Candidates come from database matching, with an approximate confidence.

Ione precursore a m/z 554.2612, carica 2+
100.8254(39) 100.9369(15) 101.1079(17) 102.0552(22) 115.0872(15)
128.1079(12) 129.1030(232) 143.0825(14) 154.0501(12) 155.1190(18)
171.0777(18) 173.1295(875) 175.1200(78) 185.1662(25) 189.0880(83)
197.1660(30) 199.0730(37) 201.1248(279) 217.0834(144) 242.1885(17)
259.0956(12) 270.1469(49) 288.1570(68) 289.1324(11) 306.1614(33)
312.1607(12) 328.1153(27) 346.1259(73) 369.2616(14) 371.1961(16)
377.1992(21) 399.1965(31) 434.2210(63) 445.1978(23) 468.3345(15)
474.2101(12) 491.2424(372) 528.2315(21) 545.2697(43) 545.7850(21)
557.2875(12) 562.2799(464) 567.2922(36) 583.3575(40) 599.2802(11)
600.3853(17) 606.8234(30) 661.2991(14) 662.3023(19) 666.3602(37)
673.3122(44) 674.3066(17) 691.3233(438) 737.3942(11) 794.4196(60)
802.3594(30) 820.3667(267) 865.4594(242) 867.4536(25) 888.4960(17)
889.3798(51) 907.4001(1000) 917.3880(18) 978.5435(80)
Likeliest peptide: SLSEEAGGAMR (prob. 99%)
Calculated mass: 1106.5026 Da
Precursor mass error: +4.7 ppm
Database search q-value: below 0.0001
Protein match: Universal stress protein (C3Y92_05335, A0A4P6HIP6)
Precursor neutral mass: 1106.508 Da
Residues whose order the peaks leave open: S1-L2
Annotation: immonium E = 102.0552 | a2 = 173.1295 | y1 = 175.1200 | int. SE-CO = 189.0880 | int. SE-H2O = 199.0730 | b2 = 201.1248 | int. SE = 217.0834 | int. EE = 259.0956 | b3-H2O = 270.1469 | b3 = 288.1570 | y2-NH3 = 289.1324 | y2 = 306.1614 | int. SEE-H2O = 328.1153 | int. SEE = 346.1259 | y3 = 377.1992 | y4 = 434.2210 | y9-H2O++ = 445.1978 | y5 = 491.2424 | b5-H2O = 528.2315 | y6 = 562.2799 | y7-H2O = 673.3122 | b7 = 674.3066 | y7 = 691.3233 | b9 = 802.3594 | y8 = 820.3667 | y9 = 907.4001

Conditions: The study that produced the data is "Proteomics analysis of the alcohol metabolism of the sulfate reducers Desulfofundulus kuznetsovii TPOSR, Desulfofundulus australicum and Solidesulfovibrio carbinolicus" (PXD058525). Recorded for this sample: material: cells; genotype: wild type; treatment: electron donor: ethanol; dose: 20 mM; medium: sulfate basal medium with cobalt and vitamin B12; time: mid-exponential phase. Proteolysis: trypsin. Mass spectrometer: Orbitrap Exploris 480. Fragmentation method: HCD.